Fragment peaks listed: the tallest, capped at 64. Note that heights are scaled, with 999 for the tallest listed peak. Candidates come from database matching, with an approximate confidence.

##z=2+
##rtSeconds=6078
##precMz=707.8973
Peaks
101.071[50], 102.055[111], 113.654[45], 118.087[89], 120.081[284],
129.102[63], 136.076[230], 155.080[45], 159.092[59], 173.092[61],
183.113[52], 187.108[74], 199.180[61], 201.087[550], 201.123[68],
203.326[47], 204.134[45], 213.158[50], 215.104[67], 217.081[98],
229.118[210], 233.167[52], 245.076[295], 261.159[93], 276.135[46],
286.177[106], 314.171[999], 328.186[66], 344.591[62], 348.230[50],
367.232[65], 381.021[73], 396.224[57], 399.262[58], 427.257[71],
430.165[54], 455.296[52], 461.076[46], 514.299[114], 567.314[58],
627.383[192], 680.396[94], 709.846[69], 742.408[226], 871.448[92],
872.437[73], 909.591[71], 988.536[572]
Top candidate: AEIIPGVLFIDEV
Reliability: moderate
Close rivals: none
Peak identities:
immonium E	102.055
y1	118.087
immonium F	120.081
internal PG	155.080
a2	173.092
b2	201.087
internal VL	213.158
internal DE-CO	217.081
y2-H2O	229.118
internal LF-CO	233.167
internal DE	245.076
internal LF	261.159
a3	286.177
b3	314.171
internal IPGV	367.232
a4	399.262
b4	427.257
internal PGVLFI	627.383
b7	680.396
y9	988.536

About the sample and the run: Species of origin: Homo sapiens. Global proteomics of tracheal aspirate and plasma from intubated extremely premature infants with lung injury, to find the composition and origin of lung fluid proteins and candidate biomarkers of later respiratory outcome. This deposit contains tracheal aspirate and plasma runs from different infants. Sample details: material: tracheal aspirate; clinical group: intubated premature infant with lung injury. Protease used: trypsin. The spectra come from Q Exactive, and fragmentation was by HCD.